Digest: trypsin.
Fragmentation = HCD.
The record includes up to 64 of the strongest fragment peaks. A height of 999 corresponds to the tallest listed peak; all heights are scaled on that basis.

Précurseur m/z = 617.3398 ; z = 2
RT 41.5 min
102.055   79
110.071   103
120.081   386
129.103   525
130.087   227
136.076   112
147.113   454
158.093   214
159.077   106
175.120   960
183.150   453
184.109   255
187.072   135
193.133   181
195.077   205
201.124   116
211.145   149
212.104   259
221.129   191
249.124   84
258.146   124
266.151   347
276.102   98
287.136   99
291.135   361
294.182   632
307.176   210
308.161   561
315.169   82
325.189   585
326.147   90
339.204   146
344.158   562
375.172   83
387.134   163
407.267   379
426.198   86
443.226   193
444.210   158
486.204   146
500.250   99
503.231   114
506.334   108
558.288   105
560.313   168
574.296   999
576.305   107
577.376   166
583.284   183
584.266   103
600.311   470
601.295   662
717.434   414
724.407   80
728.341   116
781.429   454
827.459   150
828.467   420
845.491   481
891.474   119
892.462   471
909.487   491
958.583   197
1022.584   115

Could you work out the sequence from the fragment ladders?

For the precursor at m/z 617.3398 in charge state 2+, the neutral mass is 1232.665 Da.

From a start of water plus a proton (19.018), the y ions read from the C-terminal end:
y1 147.113: +128.095 = K
y2 294.182: +147.069 = F
y3 407.267: +113.085 = L/I
y4 506.334: +99.067 = V
y5 577.376: +71.042 = A
y6 724.407: +147.031 = M(+15.99)
y7 781.429: +57.022 = G
y8 909.487: +128.058 = Q
Going from the last y ion to the whole peptide (MH+): 324.19 = an open gap

Take a proton (1.007) as the start and read the b series from the N-terminus:
b2 212.104: +211.097 = a gap that fits N + P (order open)
b3 325.189: +113.085 = L/I
b 728.341: +403.152 = an open gap

Sequence with mass gaps: <gap 211.097>LQGM[+15.9949]AVLFK. Leu and Ile weigh the same, so both are written L.

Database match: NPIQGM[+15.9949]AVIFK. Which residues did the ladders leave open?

NP accounts for the 211.097 gap (calc. 211.096).
Total: 1232.659 Da calculated, 1232.665 Da from the precursor.

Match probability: 99%
Peak identities: 120.081 -> immonium F | 129.103 -> y1-H2O | 130.087 -> y1-NH3 | 147.113 -> y1 | 184.109 -> a2 | 195.077 -> b2-NH3 | 212.104 -> b2 | 276.102 -> int GM[+15.9949]A | 294.182 -> y2 | 307.176 -> b3-H2O | 308.161 -> b3-NH3 | 325.189 -> b3 | 339.204 -> int PIQ | 375.172 -> int GM[+15.9949]AV | 407.267 -> y3 | 506.334 -> y4 | 560.313 -> y10^2+ | 577.376 -> y5 | 717.434 -> y7-CH4SO | 724.407 -> y6 | 728.341 -> b7 | 781.429 -> y7 | 845.491 -> y8-CH4SO | 892.462 -> y8-NH3 | 909.487 -> y8